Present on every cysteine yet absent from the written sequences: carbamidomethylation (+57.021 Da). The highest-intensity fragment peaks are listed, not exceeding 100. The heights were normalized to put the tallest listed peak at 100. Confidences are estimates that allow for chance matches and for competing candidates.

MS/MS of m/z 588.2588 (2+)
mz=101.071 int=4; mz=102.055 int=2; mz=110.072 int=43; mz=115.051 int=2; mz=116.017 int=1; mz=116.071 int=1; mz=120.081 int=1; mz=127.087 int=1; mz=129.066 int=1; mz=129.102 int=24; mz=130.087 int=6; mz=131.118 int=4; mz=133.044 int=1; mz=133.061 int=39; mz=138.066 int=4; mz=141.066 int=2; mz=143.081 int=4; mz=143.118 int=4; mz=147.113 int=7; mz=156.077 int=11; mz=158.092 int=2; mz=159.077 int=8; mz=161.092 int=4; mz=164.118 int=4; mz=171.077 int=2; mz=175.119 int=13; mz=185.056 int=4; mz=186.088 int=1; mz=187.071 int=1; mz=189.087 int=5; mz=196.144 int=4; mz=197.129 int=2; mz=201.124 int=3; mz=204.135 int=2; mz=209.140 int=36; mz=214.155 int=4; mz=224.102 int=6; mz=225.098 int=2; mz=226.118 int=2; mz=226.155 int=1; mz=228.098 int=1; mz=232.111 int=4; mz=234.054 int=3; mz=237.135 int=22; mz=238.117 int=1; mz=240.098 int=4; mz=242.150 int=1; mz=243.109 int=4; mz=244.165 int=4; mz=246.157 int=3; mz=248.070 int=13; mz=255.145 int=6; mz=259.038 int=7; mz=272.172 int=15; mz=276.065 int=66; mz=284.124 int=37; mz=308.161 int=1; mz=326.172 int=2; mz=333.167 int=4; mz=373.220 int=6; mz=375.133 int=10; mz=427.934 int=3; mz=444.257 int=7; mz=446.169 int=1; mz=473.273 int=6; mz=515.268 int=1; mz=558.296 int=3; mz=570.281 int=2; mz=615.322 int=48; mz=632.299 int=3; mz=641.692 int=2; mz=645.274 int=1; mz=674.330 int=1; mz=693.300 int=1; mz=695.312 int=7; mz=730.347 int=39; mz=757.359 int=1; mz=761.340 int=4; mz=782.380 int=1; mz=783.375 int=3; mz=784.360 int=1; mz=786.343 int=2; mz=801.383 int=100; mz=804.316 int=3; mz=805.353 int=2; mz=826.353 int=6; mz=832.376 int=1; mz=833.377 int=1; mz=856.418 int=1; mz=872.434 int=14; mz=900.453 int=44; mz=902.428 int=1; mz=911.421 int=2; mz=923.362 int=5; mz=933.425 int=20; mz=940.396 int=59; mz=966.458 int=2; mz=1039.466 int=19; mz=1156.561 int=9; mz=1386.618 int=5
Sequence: DCVAN[Deamidated]GNATPR - 0.99
Calculated mass: 1174.5037 Da
Precursor mass error: -0.5 ppm
Cleavages seen: 9 of 10
From protein: Alanine aminotransferase, putative (TB927.1.3950, Q4GYI2)
Order not shown by the fragments: D1-C2
Peak identities: imm(C(cam)) at 133.044, y1-NH3 at 158.092, int. AN[Deamidated]-CO at 159.077, y1 at 175.119, int. NA at 186.088, int. AN[Deamidated] at 187.071, int. GNA at 243.109, a2 at 248.070, y2-NH3 at 255.145, y2 at 272.172, b2 at 276.065, y6++ at 308.161, y3 at 373.220, b3 at 375.133, y4 at 444.257, b4 at 446.169, y5 at 558.296, y6 at 615.322, y7 at 730.347, y8-H2O at 783.375, y8-NH3 at 784.360, y8 at 801.383, y9 at 900.453

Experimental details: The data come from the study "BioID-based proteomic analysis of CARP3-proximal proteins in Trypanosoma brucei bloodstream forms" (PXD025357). The sample derives from Trypanosoma brucei. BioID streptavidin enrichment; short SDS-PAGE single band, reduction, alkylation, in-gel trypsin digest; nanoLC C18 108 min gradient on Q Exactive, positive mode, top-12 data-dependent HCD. Recorded for this sample: material: cells; time: bloodstream form. The digestion used trypsin. These spectra were measured on Q Exactive. Multiply charged fragments may be listed at their singly charged m/z, since the data were charge-deconvoluted.